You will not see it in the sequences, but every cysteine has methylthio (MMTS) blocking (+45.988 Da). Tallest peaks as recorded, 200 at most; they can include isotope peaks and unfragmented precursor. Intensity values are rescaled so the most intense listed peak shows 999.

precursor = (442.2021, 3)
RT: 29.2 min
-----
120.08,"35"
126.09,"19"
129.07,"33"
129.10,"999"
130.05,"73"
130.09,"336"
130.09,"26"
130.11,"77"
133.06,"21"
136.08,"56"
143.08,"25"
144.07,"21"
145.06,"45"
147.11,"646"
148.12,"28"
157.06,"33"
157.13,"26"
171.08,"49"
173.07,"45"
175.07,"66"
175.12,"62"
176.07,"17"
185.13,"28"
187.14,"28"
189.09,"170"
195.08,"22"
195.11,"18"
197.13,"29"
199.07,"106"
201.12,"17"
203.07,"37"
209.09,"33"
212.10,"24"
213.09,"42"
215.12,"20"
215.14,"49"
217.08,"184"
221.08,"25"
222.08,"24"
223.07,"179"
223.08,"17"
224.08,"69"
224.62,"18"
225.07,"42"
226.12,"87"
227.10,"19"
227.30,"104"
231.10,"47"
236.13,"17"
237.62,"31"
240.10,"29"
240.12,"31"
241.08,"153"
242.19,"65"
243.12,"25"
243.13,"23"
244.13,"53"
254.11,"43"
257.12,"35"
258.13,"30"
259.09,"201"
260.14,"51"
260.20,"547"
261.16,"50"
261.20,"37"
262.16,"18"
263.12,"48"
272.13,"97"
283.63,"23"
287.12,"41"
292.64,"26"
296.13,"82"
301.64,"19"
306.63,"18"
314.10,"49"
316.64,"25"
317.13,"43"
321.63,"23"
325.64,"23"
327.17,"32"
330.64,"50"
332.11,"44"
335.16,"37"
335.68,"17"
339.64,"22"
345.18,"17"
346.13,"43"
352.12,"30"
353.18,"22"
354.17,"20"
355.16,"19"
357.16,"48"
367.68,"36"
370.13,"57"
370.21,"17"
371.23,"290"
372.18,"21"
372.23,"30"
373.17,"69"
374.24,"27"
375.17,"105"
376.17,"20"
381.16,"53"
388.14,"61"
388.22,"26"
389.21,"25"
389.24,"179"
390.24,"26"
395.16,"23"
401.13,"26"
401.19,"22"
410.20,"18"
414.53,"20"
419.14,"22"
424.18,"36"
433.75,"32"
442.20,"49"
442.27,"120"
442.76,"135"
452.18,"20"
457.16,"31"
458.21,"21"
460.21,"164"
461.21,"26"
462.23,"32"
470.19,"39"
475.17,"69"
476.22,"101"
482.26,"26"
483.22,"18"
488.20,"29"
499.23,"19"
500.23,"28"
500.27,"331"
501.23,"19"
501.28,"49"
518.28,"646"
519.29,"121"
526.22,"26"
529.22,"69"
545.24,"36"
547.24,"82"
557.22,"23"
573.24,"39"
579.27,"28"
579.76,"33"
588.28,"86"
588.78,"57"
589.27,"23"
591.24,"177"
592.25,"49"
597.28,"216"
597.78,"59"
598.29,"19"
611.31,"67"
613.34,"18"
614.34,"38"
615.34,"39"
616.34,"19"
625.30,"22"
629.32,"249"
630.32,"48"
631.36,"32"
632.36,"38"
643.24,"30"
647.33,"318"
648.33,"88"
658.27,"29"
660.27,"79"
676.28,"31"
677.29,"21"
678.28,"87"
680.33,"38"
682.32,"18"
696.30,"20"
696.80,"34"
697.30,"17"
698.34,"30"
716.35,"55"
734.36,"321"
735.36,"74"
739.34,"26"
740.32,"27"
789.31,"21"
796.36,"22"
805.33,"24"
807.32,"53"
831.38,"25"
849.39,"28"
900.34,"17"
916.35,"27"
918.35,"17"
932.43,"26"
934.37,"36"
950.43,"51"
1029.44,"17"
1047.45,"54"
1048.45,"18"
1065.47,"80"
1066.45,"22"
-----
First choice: MKDTDSEEELK (99%)
Chemical formula: C53H89N13O24S
Theoretical neutral mass: 1323.5864 Da
Precursor error: -1.5 ppm
Bond coverage: 10 of 10
Interpreted peaks:
m/z 129.10: y1-H2O
m/z 147.11: y1
m/z 518.28: y4
m/z 260.20: y2
m/z 130.09: y1-NH3
m/z 500.27: y4-H2O
m/z 734.36: y6
m/z 647.33: y5
m/z 371.23: y3-H2O
m/z 629.32: y5-H2O
m/z 597.28: y10^2
m/z 259.09: internal EE
m/z 217.08: internal DT
m/z 389.24: y3
m/z 591.24: b5
m/z 189.09: internal DT-CO
m/z 460.21: internal KDTD
m/z 241.08: internal EE-H2O
m/z 519.29: y4+i
m/z 199.07: internal DT-H2O
m/z 375.17: b3
m/z 476.22: b4
m/z 648.33: y5+i
m/z 678.28: b6
m/z 588.28: y10-H2O^2
m/z 296.13: b5^2
m/z 1065.47: y9
m/z 660.27: b6-H2O
m/z 735.36: y6+i
m/z 475.17: internal SEEE
m/z 175.07: internal DS-CO
m/z 242.19: y2-H2O
m/z 388.14: internal EEE
m/z 597.78: y10^2+i
m/z 370.13: internal EEE-H2O
m/z 588.78: y10-H2O^2+i
m/z 716.35: y6-H2O
m/z 1047.45: y9-H2O
m/z 807.32: b7
m/z 244.13: internal KD
m/z 260.14: b2
m/z 950.43: y8
m/z 330.64: b6-H2O^2
m/z 314.10: internal DTD-H2O
m/z 592.25: b5+i
m/z 501.28: y4-H2O+i
m/z 215.14: internal EL-CO
m/z 630.32: y5-H2O+i
m/z 357.16: b3-H2O
m/z 231.10: internal EE-CO
m/z 332.11: internal DTD
m/z 346.13: internal SEE
m/z 287.12: b5-H2O^2
m/z 573.24: b5-H2O
m/z 203.07: internal DS
m/z 261.20: y2+i
m/z 367.68: y6^2
m/z 327.17: internal KDT-H2O
m/z 372.23: y3-H2O+i
m/z 849.39: y7
m/z 148.12: y1+i
m/z 461.21: internal KDTD+i
m/z 390.24: y3+i
m/z 932.43: y8-H2O
m/z 831.38: y7-H2O
m/z 243.12: b2-NH3
m/z 589.27: y10-H2O^2+2i
m/z 243.13: internal EL
m/z 395.16: b7-H2O^2
m/z 339.64: b6^2
m/z 419.14: internal DTDS
m/z 789.31: b7-H2O
m/z 372.18: internal EEL
m/z 458.21: b4-H2O
m/z 354.17: internal EEL-H2O
m/z 376.17: b3+i
m/z 598.29: y10^2+2i
m/z 1048.45: y9-H2O+i
m/z 345.18: internal KDT
m/z 176.07: internal DS-CO+i
m/z 918.35: b8-H2O

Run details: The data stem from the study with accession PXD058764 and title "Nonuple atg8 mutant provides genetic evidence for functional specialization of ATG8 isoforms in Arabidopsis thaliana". This one is from Arabidopsis thaliana. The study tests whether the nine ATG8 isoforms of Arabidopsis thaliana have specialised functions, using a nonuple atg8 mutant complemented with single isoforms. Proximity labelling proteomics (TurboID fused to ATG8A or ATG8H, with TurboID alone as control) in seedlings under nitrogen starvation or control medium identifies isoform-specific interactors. Recorded for this sample: strain: Col-0; material: seedlings, 7-day-old; extract: streptavidin pull-down of biotinylated proteins, on-bead trypsin digest. The digesting enzyme was trypsin. Acquisition: HCD on Orbitrap Exploris 480.